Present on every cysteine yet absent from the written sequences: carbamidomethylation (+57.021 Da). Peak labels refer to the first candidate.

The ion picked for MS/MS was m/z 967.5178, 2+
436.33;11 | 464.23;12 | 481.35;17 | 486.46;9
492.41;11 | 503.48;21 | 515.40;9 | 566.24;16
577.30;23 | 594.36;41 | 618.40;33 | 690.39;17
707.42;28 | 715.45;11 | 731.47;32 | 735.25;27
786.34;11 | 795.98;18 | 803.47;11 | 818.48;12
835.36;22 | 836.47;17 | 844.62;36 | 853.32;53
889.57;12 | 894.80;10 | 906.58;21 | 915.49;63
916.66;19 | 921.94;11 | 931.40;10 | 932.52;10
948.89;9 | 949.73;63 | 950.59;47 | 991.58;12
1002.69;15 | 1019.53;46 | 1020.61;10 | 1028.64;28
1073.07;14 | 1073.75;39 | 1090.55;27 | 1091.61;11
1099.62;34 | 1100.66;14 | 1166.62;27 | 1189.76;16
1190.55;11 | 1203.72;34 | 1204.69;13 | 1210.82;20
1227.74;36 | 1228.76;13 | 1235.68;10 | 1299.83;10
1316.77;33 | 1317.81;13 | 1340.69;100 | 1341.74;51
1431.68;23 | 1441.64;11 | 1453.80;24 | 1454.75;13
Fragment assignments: 618.40 is y5, 731.47 is y6 +L, 844.62 is y7 +L, 915.49 is y8 +A, 1028.64 is y9 +I, 1099.62 is y10 +A, 1227.74 is y11 +Q, 1340.69 is y12 +I, 1453.80 is y13 +I, 795.98 is y14++ +H, 853.32 is y15++ +N, 481.35 is b4, 594.36 is b5 +I, 707.42 is b6 +I, 835.36 is b7 +Q, 906.58 is b8 +A, 1019.53 is b9 +I, 1090.55 is b10 +A, 1203.72 is b11 +L, 1316.77 is b12 +L, 1431.68 is b13 +D, 464.23 is b4-NH3, 577.30 is b5-NH3, 690.39 is b6-NH3, 818.48 is b7-NH3, 1299.83 is b12-NH3, 566.24 is a5, 991.58 is a9, 916.66 is y8 M+1, 1020.61 is b9 M+1, 1091.61 is b10 M+1, 1100.66 is y10 M+1, 1204.69 is b11 M+1, 1228.76 is y11 M+1, 1317.81 is b12 M+1, 1341.74 is y12 M+1, 1454.75 is y13 M+1
Possible peptides: {"NDNHIIQAIALLDQLDK": 0.99}
Modifications: none | Chemical formula: C84H140N24O28 | Bond coverage: 12 of 16 | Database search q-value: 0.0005 | Protein match: Nucleolar protein 56 (NOP56, Q12460) | Observed mass: 1933.021 Da | Order not shown by the fragments: N1-D2, Q14-K17

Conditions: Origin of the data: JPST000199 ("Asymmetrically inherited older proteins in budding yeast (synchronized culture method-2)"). Sample: Saccharomyces cerevisiae. The sample: run type: fraction series; material: daughter cells; time: one synchronized cell cycle from virgin G1 cells; fraction: 4. Proteins were proteolysed with trypsin. The instrument used was LTQ Orbitrap. Fragment m/z values are accurate only to about 0.5.